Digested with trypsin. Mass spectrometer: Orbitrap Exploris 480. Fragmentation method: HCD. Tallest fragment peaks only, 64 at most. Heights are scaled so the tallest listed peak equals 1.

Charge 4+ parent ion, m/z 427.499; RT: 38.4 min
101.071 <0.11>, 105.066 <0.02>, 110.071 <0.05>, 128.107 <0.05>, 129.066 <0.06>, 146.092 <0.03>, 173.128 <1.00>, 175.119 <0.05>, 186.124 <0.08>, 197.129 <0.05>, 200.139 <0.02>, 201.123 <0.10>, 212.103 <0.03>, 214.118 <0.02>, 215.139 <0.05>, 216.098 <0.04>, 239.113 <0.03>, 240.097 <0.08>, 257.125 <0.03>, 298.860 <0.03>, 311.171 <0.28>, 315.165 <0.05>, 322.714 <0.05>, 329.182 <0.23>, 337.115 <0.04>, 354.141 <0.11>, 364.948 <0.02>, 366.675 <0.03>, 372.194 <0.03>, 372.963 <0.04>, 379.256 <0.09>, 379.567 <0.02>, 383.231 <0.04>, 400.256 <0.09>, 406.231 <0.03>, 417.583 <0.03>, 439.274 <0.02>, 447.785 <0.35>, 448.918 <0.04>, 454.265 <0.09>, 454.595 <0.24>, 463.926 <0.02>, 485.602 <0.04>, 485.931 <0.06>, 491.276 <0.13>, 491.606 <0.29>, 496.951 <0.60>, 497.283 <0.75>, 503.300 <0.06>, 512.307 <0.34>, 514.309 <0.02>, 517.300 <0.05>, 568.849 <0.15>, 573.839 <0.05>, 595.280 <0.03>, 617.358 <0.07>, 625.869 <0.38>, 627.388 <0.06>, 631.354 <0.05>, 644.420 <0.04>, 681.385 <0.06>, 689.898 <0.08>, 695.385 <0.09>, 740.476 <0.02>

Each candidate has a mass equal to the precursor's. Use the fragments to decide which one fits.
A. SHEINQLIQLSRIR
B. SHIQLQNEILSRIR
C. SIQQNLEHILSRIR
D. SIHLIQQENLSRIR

C, peptide SIQQNLEHILSRIR. Matched b and y ions stand at 4 for A, 4 for B, 14 for C and 4 for D.

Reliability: 0.99
Interpreted peaks: a2 (173.128), y10++ (625.869), y7++ (447.785), y8++ (512.307), b3-H2O (311.171), b3 (329.182), y9++ (568.849), imm(Q) (101.071), b2 (201.123), y6++ (379.256), y11++ (689.898), y10-NH3++ (617.358), y5-NH3 (627.388), y8-H2O++ (503.300), y11-NH3++ (681.385), imm(H) (110.071), y1 (175.119), y5++ (322.714), y5 (644.420), y7+++ (298.860), y10+++ (417.583), QQ internal (257.125), y9+++ (379.567), y7-NH3++ (439.274), y4-NH3 (514.309), y6-NH3 (740.476)